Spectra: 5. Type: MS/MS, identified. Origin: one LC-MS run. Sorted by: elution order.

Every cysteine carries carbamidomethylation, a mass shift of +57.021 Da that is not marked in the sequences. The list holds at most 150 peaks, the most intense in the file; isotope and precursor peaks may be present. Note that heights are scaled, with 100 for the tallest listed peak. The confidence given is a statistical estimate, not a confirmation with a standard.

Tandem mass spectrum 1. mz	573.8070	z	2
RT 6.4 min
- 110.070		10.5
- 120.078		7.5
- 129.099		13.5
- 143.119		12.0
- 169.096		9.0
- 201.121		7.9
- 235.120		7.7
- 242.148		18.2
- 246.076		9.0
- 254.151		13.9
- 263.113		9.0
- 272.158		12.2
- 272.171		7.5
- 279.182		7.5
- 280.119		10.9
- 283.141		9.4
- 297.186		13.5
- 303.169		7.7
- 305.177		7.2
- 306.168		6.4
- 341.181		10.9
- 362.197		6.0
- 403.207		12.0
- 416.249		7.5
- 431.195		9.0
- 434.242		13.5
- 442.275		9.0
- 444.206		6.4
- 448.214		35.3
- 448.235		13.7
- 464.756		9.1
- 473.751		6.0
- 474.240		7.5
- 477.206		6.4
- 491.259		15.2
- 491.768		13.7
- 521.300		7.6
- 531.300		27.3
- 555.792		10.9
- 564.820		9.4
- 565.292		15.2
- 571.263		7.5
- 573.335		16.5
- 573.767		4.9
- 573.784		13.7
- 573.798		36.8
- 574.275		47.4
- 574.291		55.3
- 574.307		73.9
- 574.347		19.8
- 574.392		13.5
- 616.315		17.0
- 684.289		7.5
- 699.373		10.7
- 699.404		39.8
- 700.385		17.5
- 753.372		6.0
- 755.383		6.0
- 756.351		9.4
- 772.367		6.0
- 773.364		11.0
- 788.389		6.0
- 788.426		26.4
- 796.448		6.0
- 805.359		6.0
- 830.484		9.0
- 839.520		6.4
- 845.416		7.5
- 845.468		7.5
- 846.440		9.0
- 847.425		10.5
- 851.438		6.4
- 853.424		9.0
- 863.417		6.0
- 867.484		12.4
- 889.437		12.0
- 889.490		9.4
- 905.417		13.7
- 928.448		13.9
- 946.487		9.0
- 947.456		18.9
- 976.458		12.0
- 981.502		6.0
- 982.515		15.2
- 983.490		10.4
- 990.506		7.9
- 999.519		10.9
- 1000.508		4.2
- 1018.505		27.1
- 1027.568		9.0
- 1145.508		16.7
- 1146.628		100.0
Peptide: KPAPHPAPANF
ID confidence: high
Modified residues: none | Formula: C54H79N15O13 | Error: +1.1 ppm | Explained intensity: 22% | Precursor neutral mass: 1145.599 Da
Fragment ions: 110.070: imm H, 120.078: imm F, 279.182: b3-H2O, 283.141: int(PAN), 297.186: b3, 306.168: b6-NH3^2, 403.207: int(PAPH), 431.195: y4-NH3, 434.242: b9^2, 448.214: y4, 491.259: b10^2, 531.300: b5, 565.292: p-NH3^2, 616.315: y6, 699.404: b7, 753.372: y7, 796.448: b8, 867.484: b9, 1018.505: y10

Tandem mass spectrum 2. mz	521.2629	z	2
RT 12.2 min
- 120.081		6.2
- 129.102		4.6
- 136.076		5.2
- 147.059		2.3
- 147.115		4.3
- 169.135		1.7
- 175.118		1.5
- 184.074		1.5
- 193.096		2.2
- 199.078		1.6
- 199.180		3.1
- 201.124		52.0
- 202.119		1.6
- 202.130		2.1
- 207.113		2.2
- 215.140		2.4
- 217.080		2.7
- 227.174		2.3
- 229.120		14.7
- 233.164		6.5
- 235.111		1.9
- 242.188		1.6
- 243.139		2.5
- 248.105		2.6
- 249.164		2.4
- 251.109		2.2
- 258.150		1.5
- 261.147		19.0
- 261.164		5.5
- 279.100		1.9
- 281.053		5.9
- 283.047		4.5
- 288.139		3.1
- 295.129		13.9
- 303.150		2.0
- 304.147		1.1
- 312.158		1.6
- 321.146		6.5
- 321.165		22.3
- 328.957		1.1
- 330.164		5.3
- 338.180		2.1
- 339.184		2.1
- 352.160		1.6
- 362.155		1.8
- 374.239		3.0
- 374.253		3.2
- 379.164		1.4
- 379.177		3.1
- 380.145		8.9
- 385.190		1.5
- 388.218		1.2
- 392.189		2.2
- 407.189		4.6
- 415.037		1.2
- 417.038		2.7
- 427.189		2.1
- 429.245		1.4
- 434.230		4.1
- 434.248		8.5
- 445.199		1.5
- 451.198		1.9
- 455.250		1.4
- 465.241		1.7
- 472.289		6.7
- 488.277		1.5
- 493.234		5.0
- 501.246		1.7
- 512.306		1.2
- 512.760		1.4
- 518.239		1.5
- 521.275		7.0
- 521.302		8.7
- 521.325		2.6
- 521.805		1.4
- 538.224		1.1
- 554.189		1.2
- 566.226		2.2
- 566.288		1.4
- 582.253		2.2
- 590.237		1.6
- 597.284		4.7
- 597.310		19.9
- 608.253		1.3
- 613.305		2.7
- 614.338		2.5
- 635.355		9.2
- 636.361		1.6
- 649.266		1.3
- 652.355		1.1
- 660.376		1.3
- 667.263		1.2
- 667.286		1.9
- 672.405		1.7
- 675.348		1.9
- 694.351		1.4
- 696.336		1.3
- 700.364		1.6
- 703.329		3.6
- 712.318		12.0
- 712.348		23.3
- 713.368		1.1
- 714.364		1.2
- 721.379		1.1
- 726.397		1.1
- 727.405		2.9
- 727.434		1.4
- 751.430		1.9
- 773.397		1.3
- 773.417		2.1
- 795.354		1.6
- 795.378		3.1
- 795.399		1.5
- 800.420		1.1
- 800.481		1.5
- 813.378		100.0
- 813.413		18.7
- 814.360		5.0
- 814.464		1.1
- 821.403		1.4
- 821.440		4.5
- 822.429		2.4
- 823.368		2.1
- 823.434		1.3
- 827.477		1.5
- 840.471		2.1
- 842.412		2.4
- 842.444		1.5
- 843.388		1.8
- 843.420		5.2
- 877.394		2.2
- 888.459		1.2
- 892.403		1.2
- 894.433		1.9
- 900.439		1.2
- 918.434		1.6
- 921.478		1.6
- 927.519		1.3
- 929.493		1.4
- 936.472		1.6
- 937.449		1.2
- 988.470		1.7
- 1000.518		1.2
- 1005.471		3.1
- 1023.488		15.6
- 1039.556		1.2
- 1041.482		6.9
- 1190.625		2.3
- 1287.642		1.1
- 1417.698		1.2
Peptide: EVTDKMYR
ID confidence: fairly high
Modified residues: none | Formula: C44H72N12O15S | Error: +14.5 ppm | Explained intensity: 37% | Precursor neutral mass: 1040.511 Da
Fragment ions: 136.076: imm Y, 175.118: y1, 201.124: a2, 202.130: a2 iso1, 217.080: int(TD), 229.120: b2, 312.158: b3-H2O, 330.164: b3, 338.180: y2, 407.189: y6^2, 427.189: b4-H2O, 597.310: y4, 712.348: y5, 795.378: y6-H2O, 813.378: y6, 894.433: y7-H2O

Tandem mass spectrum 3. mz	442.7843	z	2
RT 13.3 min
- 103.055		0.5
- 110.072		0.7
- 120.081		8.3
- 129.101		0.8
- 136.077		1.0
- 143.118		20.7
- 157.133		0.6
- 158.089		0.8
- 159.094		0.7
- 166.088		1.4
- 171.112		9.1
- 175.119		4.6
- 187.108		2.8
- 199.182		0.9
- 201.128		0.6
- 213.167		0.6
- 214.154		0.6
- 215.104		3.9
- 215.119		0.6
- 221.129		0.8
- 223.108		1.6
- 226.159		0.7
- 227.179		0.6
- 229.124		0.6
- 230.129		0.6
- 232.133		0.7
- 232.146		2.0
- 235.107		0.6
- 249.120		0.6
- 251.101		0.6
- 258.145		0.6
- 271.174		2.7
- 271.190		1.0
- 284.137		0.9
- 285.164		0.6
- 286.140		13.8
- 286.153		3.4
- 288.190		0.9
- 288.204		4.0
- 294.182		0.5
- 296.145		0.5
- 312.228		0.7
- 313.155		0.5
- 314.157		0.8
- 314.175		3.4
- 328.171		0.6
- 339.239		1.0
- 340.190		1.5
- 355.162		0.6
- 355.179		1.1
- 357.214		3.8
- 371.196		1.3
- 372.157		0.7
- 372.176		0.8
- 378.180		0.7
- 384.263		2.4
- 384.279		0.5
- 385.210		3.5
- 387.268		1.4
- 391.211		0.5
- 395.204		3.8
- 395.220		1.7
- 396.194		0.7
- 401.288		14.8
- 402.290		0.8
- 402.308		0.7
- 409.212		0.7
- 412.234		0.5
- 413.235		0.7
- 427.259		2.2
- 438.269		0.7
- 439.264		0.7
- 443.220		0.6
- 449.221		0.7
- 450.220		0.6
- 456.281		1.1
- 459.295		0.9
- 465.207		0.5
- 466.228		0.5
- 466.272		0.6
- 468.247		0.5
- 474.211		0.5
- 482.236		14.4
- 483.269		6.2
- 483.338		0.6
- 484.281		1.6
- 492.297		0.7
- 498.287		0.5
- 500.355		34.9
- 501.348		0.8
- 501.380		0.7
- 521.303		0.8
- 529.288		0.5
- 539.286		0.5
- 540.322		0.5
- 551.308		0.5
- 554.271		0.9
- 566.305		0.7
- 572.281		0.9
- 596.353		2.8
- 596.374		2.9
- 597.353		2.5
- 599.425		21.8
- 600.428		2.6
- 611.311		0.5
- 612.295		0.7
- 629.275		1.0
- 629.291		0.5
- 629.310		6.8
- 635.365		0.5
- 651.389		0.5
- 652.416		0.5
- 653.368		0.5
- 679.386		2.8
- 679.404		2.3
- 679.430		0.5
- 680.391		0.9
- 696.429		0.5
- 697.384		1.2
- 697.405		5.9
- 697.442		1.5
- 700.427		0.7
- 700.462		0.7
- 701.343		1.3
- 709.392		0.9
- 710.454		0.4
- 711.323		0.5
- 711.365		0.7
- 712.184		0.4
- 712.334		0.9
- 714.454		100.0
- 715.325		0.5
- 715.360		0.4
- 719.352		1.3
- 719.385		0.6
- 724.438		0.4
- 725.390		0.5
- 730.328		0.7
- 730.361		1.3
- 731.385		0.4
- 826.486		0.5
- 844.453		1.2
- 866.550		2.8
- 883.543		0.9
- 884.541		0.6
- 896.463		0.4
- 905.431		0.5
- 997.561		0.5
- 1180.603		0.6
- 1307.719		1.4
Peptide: GIDVVLIR
ID confidence: high
Modified residues: none | Formula: C40H73N11O11 | Error: +5.6 ppm | Explained intensity: 63% | Precursor neutral mass: 883.554 Da
Fragment ions: 143.118: a2, 171.112: b2, 175.119: y1, 187.108: int(DV-CO), 215.104: int(DV), 258.145: a3, 271.174: y2-NH3, 286.140: b3, 288.204: y2, 312.228: int(VVL), 357.214: a4, 384.263: y3-NH3, 385.210: b4, 401.288: y3, 402.290: y3 iso1, 427.259: int(IDVV), 456.281: a5, 466.272: b5-H2O, 484.281: b5, 500.355: y4, 599.425: y5, 600.428: y5 iso1, 710.454: b7, 714.454: y6
Likely co-fragmented peptide: KPWALTFSYGR (3+, m/z 442.57): 395.204: y3, 412.234: b3, 482.236: y4, 483.269: b4, 596.353: b5, 629.310: y5, 697.405: b6

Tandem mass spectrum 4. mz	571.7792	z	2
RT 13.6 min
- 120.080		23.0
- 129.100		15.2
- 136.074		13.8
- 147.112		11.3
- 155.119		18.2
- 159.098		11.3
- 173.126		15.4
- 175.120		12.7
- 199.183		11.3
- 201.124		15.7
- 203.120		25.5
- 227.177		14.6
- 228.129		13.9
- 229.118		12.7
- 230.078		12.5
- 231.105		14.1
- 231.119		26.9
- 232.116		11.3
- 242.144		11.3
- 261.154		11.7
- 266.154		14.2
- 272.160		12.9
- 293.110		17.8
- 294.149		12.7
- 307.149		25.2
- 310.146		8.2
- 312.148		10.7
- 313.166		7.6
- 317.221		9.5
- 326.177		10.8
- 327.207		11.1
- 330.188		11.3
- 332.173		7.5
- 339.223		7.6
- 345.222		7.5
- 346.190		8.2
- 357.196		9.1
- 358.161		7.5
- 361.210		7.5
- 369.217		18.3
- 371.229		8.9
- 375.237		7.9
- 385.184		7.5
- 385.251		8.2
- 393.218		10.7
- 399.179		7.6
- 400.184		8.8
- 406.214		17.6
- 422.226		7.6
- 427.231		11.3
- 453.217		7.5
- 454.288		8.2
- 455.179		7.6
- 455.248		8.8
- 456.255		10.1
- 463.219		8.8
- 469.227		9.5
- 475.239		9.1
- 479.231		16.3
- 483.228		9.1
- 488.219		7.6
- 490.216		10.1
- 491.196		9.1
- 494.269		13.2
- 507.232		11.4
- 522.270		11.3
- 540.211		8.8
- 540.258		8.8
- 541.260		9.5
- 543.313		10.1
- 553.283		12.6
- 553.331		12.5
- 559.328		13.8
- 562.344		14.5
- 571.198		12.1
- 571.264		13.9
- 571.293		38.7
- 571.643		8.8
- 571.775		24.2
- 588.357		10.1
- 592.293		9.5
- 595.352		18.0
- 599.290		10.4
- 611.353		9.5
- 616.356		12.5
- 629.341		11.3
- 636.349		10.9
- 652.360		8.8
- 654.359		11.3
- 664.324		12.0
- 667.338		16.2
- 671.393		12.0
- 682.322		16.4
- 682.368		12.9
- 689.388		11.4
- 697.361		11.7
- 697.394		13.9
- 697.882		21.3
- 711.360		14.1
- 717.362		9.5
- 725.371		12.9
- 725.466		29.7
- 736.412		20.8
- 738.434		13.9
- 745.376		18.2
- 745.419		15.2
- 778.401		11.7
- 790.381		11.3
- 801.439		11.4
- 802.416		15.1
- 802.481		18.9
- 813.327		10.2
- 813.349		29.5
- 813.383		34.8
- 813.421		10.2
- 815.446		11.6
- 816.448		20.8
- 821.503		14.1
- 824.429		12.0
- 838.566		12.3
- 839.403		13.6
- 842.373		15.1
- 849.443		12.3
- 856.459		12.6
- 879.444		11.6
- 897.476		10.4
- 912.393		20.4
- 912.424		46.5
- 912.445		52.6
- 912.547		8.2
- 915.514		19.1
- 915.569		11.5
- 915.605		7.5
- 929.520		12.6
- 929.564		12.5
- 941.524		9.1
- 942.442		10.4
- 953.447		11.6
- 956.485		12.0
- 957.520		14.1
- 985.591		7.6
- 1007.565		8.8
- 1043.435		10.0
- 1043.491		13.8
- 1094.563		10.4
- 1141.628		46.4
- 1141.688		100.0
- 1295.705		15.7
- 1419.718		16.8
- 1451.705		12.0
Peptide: VMVMEFVCK
ID confidence: high
Modified residues: only the fixed ones | Formula: C50H83N11O13S3 | Error: +9.1 ppm | Explained intensity: 14% | Precursor neutral mass: 1141.544 Da
Fragment ions: 120.080: imm F, 147.112: y1, 203.120: a2, 231.119: b2, 307.149: y2, 330.188: b3, 406.214: y3, 553.283: y4, 571.775: p^2, 664.324: y5-H2O, 682.322: y5, 813.349: y6, 912.424: y7, 1043.491: y8

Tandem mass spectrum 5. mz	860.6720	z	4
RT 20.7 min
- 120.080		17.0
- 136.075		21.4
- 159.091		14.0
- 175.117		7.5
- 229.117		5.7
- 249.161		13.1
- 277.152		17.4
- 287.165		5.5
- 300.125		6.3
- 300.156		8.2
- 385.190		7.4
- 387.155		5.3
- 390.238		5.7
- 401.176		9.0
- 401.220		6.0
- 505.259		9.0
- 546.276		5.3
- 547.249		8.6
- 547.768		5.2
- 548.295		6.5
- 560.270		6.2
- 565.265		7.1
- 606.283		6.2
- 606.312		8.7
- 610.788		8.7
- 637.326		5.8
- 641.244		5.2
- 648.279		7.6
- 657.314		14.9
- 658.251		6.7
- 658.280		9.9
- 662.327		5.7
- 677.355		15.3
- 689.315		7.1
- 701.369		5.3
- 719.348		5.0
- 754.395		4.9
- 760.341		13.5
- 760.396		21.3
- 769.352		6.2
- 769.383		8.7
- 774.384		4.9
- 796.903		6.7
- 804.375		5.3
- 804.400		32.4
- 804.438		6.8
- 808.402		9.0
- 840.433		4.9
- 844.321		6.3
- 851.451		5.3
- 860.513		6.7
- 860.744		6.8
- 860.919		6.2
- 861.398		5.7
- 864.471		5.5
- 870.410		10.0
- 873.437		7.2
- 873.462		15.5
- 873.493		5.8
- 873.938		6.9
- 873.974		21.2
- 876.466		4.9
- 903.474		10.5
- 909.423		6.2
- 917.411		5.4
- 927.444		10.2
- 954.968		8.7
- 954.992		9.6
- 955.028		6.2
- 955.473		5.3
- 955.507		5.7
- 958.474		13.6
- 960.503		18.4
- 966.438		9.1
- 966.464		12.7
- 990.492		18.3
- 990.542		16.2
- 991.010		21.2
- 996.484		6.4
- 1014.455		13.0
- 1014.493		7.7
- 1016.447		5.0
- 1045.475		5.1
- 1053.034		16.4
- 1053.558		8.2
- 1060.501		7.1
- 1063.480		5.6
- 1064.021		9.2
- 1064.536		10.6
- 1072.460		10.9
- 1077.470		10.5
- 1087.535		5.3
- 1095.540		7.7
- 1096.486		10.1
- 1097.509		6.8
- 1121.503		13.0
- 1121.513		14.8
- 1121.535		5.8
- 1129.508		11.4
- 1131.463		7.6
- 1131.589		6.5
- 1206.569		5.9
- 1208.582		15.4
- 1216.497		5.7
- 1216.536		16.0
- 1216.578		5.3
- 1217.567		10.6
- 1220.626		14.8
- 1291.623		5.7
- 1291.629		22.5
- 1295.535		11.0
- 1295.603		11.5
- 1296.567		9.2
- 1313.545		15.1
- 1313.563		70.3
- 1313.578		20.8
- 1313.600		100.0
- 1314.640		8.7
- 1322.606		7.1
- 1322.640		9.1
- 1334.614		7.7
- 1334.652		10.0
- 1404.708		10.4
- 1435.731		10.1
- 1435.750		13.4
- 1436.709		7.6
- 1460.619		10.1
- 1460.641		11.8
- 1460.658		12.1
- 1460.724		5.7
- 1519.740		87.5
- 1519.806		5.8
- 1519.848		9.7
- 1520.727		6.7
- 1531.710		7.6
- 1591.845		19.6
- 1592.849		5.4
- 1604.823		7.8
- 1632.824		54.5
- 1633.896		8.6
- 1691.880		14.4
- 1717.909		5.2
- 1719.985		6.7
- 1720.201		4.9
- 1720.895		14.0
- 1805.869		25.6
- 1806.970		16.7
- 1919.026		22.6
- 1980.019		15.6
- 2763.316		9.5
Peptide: FRPTHDFGYVALDILYAFPSDSGTYTCVAR
ID confidence: high
Modified residues: only the fixed ones | Formula: C158H227N39O46S | Error: +7.1 ppm | Explained intensity: 31% | Precursor neutral mass: 3438.659 Da
Fragment ions: 120.080: imm F, 136.075: imm Y, 175.117: y1, 300.156: int(ALD), 385.190: y6^2, 387.155: int(PSDS), 390.238: int(ILY), 505.259: y4, 606.312: y5, 610.788: b10^2, 648.279: y12-H2O^2, 769.383: y6, 808.402: b14-NH3^2, 870.410: y7, 873.462: b15^2, 909.423: y8-H2O, 927.444: y8, 954.992: b16^2, 958.474: b8, 990.492: b17^2, 1014.455: y9, 1064.021: b18^2, 1121.513: b9, 1129.508: y10, 1216.536: y11, 1291.629: b11, 1296.567: y12-NH3, 1313.578: y12, 1334.652: y24-H2O^2, 1404.708: b12, 1460.641: y13, 1460.658: y26-H2O^2, 1519.740: b13, 1531.710: y14, 1604.823: a14, 1632.824: b14, 1980.019: b17

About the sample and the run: The material is from Strongyloides stercoralis. 10,000 iL3 lysed in RapiGest/TEAB with sonication; reduced (TCEP), alkylated (iodoacetamide), trypsin-digested, C18 cleanup. Micro-LC (Halo C18) and nano-LC (PepMap C18) with TripleTOF 5600+ DDA; searched with ProteinPilot/Mascot against S. stercoralis UniProt. enzyme=trypsin. The spectra were recorded on TripleTOF 5600.